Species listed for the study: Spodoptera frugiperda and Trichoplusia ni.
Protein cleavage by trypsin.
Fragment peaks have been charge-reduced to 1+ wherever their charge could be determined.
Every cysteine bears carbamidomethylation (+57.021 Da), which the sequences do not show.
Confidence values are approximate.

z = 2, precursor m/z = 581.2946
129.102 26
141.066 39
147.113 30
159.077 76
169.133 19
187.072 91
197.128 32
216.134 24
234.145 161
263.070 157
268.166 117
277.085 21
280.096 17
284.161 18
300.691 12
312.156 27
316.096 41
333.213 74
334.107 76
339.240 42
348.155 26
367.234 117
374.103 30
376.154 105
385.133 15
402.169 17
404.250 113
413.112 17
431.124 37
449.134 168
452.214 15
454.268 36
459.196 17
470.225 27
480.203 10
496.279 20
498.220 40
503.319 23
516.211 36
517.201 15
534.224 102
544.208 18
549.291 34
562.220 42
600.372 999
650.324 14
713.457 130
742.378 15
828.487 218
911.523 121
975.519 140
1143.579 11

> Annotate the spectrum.
y6 600.372
y8 828.487
b4 449.134
y2 234.145
int(M(+15.99)D) 263.070
y9 975.519
y7 713.457
y9-CH4SO 911.523
int(PVA) 268.166
int(PVAV) 367.234
y4 404.250
int(M(+15.99)DI) 376.154
a5 534.224
b2 187.072
b3 334.107
a2 159.077
y3 333.213
b5 562.220
b3-H2O 316.096
b5-CH4SO 498.220
b4-H2O 431.124
int(PVAVS) 454.268
int(PV) 197.128
y1 147.113
y1-H2O 129.102
y2-H2O 216.134
y5 503.319
int(EM(+15.99)) 277.085
int(PV-CO) 169.133
b5-H2O 544.208
b4-CH4SO 385.133
y6^2 300.691

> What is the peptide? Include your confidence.
GEM(+15.99)DIPVAVSK
Confidence: firm

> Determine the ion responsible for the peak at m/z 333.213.
The signal at m/z 333.213 is annotated y3: the last 3 residues (VSK), charge 1+.

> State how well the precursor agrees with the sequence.
A theoretical m/z of 581.2946 puts the error at -0.1 ppm.

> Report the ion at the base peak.
The peak at m/z 600.372 is y6: the last 6 residues (PVAVSK), charge 1+.